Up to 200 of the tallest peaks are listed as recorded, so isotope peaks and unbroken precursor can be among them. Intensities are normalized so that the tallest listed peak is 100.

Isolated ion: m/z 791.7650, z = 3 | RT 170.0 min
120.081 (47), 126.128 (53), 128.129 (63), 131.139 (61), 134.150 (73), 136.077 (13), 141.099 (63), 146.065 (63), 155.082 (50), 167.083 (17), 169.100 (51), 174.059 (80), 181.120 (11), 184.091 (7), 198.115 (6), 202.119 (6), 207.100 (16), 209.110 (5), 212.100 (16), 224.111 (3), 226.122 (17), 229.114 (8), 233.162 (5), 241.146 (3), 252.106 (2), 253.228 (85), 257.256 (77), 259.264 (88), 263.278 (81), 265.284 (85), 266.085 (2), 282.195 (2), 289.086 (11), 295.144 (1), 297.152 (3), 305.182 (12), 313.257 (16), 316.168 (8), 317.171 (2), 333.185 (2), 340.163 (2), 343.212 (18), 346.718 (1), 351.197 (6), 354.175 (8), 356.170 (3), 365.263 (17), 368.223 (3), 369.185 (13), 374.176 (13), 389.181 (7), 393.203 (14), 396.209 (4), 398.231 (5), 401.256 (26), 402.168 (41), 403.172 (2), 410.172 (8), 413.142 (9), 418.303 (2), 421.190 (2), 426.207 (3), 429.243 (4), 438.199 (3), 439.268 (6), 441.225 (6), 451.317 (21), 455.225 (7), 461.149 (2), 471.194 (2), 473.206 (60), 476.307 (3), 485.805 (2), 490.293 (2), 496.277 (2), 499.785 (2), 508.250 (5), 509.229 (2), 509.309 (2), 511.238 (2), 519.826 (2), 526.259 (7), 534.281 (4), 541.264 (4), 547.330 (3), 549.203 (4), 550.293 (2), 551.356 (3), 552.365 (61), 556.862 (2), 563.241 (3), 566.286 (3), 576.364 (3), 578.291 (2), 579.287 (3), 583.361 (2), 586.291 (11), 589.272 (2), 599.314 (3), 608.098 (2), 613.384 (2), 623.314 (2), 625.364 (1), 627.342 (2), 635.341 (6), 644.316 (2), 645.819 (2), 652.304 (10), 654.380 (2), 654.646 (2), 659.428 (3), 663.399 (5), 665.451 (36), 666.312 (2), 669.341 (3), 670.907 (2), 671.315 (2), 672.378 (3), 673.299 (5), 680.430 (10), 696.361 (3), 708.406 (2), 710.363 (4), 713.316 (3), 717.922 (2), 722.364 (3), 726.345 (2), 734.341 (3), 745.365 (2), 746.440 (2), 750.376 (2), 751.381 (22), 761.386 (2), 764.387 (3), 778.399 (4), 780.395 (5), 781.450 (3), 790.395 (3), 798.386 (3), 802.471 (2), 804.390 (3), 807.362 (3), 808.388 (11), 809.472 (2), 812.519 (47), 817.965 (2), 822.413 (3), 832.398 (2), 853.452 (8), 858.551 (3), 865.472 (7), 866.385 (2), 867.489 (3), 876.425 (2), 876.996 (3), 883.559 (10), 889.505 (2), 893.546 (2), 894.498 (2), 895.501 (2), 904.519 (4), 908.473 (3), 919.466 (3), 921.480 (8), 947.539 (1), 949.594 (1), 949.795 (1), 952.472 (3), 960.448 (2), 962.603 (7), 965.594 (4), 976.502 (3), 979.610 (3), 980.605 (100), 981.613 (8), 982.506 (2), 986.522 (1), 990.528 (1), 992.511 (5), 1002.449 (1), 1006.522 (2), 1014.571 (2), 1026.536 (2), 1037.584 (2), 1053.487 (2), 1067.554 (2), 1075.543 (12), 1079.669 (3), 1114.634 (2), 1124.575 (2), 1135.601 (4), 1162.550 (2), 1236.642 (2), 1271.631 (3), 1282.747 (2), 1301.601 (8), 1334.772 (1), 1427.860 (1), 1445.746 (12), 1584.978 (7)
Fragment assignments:
ion	m/z
y1 +K[+304.2071]	451.317
y2 +T	552.365
y3 +L	665.451
y4 +F	812.519
y5 +A	883.559
y6 +P	980.605
y7 +V	1079.669
y11(2+)	717.922
y16(2+)	894.498
b1 +[+42.0106]-M	174.059
b2 +D	289.086
b3 +L	402.168
b4 +A	473.206
b5 +L	586.291
y6-18	962.603
b7-18	722.364
b12-18	1075.543
b13-18	1162.550
a1	146.065
a3	374.176
PAF internal	316.168
PGAAG internal	354.175
F immonium	120.081
tag reporter	126.128
tag reporter	128.129
tag reporter	131.139
tag reporter	134.150
PAF internal M+1	317.171
b3 M+1	403.172
y6 M+1	981.613
Top hit: [+42.0106]-MDLALGPGAAGPSNVPAFLTK[+304.2071]
P(correct): 99%
Runners-up: none found
Mods: acetylation on the N-terminus and a TMTpro tag on K21
Chemical formula: C101[13C]7H174N24[15N]2O31S
Mass error: -0.1 ppm
Matched intensity: 41%
Cleavages seen: 13 of 20
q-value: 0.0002

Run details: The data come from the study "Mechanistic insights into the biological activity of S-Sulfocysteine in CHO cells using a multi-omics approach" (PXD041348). The sample was obtained from Cricetulus griseus. Conditions of this sample: run type: fraction series; strain: CHO-K1 GS; material: cells; extract: tryptic peptides, high pH reversed-phase fraction; fraction: fraction 3. Proteolytic enzyme: trypsin. The instrument was timsTOF Pro.